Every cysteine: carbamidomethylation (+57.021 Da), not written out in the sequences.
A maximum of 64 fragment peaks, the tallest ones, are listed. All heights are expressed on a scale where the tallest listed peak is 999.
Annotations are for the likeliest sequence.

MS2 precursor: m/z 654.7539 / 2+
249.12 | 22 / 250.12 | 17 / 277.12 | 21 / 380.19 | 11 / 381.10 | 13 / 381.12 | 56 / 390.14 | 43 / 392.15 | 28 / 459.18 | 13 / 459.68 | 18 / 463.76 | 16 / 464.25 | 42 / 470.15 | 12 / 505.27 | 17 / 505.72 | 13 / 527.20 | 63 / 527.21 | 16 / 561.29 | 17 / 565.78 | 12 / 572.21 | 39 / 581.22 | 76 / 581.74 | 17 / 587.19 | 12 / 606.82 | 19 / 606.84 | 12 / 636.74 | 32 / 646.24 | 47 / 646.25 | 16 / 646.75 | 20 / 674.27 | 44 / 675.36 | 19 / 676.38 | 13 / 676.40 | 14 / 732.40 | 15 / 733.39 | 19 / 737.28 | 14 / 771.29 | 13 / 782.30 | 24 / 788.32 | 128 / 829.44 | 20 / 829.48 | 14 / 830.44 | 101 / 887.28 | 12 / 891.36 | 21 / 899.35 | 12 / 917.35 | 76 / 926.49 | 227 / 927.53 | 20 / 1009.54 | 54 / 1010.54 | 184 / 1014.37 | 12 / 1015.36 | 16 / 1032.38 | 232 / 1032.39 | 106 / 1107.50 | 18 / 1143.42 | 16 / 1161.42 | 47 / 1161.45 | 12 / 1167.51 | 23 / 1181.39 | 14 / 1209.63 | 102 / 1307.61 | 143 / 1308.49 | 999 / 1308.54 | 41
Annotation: y2 +Y[+79.9663]K = 390.14, y3 +H = 527.20, y4 +F = 674.27, y5 +N = 788.32, y6 +E = 917.35, y6(2+) = 459.18, y7 +D = 1032.38, y8 +E = 1161.42, y8(2+) = 581.22, b2 +FE = 277.12, b3 +D = 392.15, b6 +ENF = 782.30, y5-NH3 = 771.29, y6-H2O = 899.35, y7-H2O = 1014.37, y7-NH3 = 1015.36, y8-H2O = 1143.42, y8-H2O(2+) = 572.21, a2 = 249.12, prec-NH3(2+) = 646.24, prec = 1308.49
Suggested sequence: FEDENFHY[+79.9663]K
ID confidence: high, 99%
Molecular formula: C57H74N13O21P
Calculated monoisotopic mass: 1307.4860 Da
Precursor mass error: +5.5 ppm
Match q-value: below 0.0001
Taxon: Homo sapiens
Order taken from the database: Y8-K9

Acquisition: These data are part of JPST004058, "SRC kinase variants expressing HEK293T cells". The sample was obtained from Homo sapiens. Sample details: strain: HEK293T; material: cell lysate; extract: TiO2 phosphopeptide enrichment. Proteins were subjected to digestion with trypsin.